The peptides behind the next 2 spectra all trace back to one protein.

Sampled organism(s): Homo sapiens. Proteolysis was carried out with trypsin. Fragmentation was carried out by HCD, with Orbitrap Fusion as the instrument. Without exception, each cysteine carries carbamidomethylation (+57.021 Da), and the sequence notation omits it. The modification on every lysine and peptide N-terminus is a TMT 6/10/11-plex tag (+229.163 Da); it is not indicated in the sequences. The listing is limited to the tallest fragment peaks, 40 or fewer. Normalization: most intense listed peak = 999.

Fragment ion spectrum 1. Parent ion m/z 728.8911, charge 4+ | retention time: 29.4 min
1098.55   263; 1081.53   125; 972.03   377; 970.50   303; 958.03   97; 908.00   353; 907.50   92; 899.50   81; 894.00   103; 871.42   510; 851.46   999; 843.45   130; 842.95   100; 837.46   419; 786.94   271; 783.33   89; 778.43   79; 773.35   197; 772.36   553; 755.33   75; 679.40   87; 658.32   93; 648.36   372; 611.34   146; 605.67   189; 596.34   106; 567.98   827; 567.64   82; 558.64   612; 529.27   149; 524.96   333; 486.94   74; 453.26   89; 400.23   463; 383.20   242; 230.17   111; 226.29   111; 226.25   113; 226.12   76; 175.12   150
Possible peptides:
#1 RQVEKEETNEIQVVNEEPQR (very high)
Peak identities:
175.12  y1
400.23  y3
529.27  y4
658.32  y5
772.36  y6
871.42  y7
970.50  y8
1098.55  y9
679.40  b7(2+)
453.26  b7(3+)
486.94  b8(3+)
786.94  b9(2+)
524.96  b9(3+)
851.46  b10(2+)
567.98  b10(3+)
908.00  b11(2+)
605.67  b11(3+)
972.03  b12(2+)
648.36  b12(3+)
383.20  y3-17
755.33  y6-17
1081.53  y9-17
778.43  b9-17(2+)
842.95  b10-17(2+)
899.50  b11-17(2+)
226.12  internal PQ
230.17  cleaved tag
843.45  b10-17(2+) isotope

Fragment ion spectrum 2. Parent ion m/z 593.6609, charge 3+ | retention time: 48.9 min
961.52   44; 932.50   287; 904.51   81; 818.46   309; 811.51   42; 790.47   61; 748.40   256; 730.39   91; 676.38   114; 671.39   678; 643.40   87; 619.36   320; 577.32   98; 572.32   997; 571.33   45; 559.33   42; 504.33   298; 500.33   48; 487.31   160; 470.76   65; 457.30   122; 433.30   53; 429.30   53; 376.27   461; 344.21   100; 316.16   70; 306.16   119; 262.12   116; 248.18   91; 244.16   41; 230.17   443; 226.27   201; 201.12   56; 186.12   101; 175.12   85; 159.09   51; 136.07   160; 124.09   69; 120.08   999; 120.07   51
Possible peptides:
#1 NIDVFNVEDQK (very high)
Peak identities:
376.27  y1
504.33  y2
619.36  y3
748.40  y4
961.52  y6
344.21  b1
457.30  b2
572.32  b3
671.39  b4
818.46  b5
932.50  b6
487.31  y2-17
244.16  y2-17(2+)
730.39  y4-18
429.30  a2
643.40  a4
790.47  a5
904.51  a6
262.12  internal FN
120.08  imm(F)
230.17  cleaved tag

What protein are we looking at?
Golgi membrane protein 1 (GOLM1, Q8NBJ4).

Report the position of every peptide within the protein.
RQVEKEETNEIQVVNEEPQR (248-267), NIDVFNVEDQK (374-384).

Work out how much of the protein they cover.
31 of 401 residues covered (8%).